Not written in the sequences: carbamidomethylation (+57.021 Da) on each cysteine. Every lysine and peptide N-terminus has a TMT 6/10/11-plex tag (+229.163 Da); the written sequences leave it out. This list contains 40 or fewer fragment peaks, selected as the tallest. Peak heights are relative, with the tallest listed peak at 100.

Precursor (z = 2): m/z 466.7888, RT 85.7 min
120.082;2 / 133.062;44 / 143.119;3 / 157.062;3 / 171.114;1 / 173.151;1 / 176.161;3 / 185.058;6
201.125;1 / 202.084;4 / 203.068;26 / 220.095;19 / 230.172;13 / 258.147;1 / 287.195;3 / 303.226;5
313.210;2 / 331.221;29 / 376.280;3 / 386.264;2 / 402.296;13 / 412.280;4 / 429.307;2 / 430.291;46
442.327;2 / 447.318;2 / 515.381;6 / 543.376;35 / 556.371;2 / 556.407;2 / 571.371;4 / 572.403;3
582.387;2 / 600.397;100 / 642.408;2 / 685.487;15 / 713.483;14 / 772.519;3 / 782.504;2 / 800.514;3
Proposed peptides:
#1 TVLGLSN (prob. 0.99)
Modified residues: only the fixed ones
Monoisotopic mass: 931.5541 Da
Backbone bonds with an ion: 6 of 6
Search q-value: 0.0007
Protein: Dihydropteroate synthase DHPS (Dhaf_2792, B8FX97)
Position in protein: 195-201
Taxon: Desulfitobacterium hafniense
Cleavage: one end was not made by the enzyme
Matched peaks:
133.062  y1
143.119  internal LG-CO
171.114  internal LG
201.125  internal LS
202.084  y2-H2O
203.068  y2-NH3
220.095  y2
230.172  intact tag
258.147  internal GLS
303.226  a1
331.221  b1
402.296  a2
412.280  b2-H2O
430.291  b2
515.381  a3
543.376  b3
572.403  a4
582.387  b4-H2O
600.397  b4
685.487  a5
713.483  b5
772.519  a6
782.504  b6-H2O
800.514  b6

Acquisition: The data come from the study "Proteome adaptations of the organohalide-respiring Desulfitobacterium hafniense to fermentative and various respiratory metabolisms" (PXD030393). Source organism: Desulfitobacterium hafniense DCB-2. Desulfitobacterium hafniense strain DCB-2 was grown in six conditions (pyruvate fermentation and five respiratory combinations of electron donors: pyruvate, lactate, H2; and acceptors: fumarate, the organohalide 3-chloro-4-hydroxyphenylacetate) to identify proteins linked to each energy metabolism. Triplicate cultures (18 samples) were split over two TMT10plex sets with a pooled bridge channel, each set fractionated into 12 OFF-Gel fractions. Sample conditions: strain: DCB-2; material: cells; extract: OFF-Gel peptide fraction; fraction: 06. Proteins were proteolysed with trypsin. MS2 spectra: HCD, acquired on Orbitrap Fusion Lumos.